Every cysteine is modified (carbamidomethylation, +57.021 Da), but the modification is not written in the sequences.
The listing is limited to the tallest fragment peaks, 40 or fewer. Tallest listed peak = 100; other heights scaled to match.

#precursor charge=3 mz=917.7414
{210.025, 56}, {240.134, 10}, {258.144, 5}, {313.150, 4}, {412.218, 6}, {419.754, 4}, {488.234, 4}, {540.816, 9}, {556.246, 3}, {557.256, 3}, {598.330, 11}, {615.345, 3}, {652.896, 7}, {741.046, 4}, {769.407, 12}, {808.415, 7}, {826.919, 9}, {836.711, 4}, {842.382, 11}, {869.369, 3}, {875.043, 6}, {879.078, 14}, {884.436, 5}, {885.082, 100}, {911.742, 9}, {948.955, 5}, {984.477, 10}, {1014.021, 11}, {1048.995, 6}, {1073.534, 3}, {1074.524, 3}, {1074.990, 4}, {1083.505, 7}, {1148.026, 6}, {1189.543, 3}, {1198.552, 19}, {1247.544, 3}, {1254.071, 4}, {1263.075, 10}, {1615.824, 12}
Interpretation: KETES(+79.97)EAEDDNLDDLERHLREK
Estimated probability: 99%
PTMs: phosphorylation on S5; Mass error: -0.3 ppm; Share of listed intensity explained: 63%; Backbone bonds with an ion: 12 of 21; Order taken from the database: T3-E4, N11-D13, L15-E16, R17-K22
Peak identities: y6++ at 419.754; y8++ at 540.816; y9++ at 598.330; y12++ at 769.407; y13++ at 826.919; y14++ at 884.436; y15++ at 948.955; y16++ at 984.477; y17++ at 1048.995; y20++ at 1247.544; y21+++ at 875.043; b2 at 258.144; b4 at 488.234; y18-H3PO4++ at 1083.505; y19-H3PO4++ at 1148.026; y20-H3PO4++ at 1198.552; y21-H3PO4++ at 1263.075; b2-H2O at 240.134; b5-H3PO4 at 557.256; b20-H3PO4++ at 1189.543; b21-H3PO4++ at 1254.071; prec-H3PO4+++ at 885.082; prec-H2O+++ at 911.742

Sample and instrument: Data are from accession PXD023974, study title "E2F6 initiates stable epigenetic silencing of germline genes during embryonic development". Sample: Mus musculus. Recorded for this sample: strain: E14TG2a embryonic stem cells; material: nuclear extract; genotype: 3xHA-E2F6 expressing; treatment: anti-HA immunoprecipitation. Measurements were performed with Q Exactive Plus as the instrument.